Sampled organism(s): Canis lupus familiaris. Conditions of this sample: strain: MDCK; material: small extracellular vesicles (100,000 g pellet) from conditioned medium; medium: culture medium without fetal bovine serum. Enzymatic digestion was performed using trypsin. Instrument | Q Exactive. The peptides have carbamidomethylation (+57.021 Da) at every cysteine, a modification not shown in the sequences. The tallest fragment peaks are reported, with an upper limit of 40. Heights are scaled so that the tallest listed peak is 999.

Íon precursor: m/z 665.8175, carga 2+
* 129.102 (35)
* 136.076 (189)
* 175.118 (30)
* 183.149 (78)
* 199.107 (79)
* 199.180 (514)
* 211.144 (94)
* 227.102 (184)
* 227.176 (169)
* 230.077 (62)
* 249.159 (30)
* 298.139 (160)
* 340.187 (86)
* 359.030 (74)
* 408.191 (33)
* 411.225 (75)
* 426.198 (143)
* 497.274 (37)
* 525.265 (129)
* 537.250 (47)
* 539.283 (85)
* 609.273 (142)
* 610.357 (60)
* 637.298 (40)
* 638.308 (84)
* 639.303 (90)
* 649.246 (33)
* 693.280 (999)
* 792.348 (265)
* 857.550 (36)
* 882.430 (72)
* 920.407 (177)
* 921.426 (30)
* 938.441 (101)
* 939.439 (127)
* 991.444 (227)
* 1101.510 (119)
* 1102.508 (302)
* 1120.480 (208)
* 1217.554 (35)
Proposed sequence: LPEAQVPCTCR (confident)
Molecular formula: C54H91N17O18S2 | Precursor mass error: +2.6 ppm | Cleavages seen: 7 of 10 | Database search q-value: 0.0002 | Measured neutral mass: 1329.620 Da | Order not shown by the fragments: P7-C10
Peak annotations: 693.280 [y5+] | 792.348 [y6+] | 991.444 [y8+] | 1120.480 [y9+] | 227.102 [PE internal] | 920.407 [y7+] | 298.139 [PEA internal] | 426.198 [PEAQ internal] | 609.273 [y10++] | 525.265 [PEAQV internal] | 211.144 [b2+] | 340.187 [b3+] | 539.283 [b5+] | 199.107 [PE-CO internal] | 183.149 [a2+] | 411.225 [b4+] | 175.118 [y1+]